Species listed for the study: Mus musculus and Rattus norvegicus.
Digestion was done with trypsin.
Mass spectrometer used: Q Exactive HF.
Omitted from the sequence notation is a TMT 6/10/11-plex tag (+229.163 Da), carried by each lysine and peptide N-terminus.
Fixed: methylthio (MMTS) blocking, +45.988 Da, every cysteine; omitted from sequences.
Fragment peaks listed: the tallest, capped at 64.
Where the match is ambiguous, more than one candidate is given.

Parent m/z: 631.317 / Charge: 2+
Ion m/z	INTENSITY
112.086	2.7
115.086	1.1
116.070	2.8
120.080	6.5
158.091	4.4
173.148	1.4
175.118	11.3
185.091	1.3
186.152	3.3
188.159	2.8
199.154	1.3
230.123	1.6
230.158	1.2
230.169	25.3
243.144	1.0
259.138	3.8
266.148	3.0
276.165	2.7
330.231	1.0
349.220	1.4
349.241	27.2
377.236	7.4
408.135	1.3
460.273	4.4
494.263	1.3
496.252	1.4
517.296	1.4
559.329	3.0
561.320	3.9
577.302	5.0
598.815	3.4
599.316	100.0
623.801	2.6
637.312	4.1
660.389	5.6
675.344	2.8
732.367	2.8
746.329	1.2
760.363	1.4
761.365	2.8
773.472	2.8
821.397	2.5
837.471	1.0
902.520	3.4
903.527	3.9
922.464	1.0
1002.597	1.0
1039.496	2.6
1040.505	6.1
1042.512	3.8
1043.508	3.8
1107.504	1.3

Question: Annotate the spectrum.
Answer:
- y1, 175.118
- y2, 276.165
- y5, 637.312
- b1, 377.236
- b5, 837.471
- y1-NH3, 158.091
- y2-NH3, 259.138
- y3-NH3, 408.135
- y7-CH4SO, 821.397
- b2-CH4SO, 460.273
- b3-CH4SO, 561.320
- b4-CH4SO, 660.389
- b5-CH4SO, 773.472
- b6-CH4SO, 922.464
- a1, 349.241
- precursor-CH4SO++, 599.316
- Imm-R-NH3, 112.086
- Imm-F, 120.080
- cleaved tag, 230.169

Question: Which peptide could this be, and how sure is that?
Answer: FM[+15.9949]TVLCTR
Conf.: 99%
Not ruled out: n/a

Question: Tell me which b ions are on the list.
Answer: b1 and b5.

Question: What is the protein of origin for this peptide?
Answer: Annexin A6 (Anxa6, P14824, Mus musculus), residues 547 to 554 (shared; other genes: 2).

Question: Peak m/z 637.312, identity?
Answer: m/z 637.312 corresponds to y5, i.e. the last 5 residues (VLCTR), charge 1+.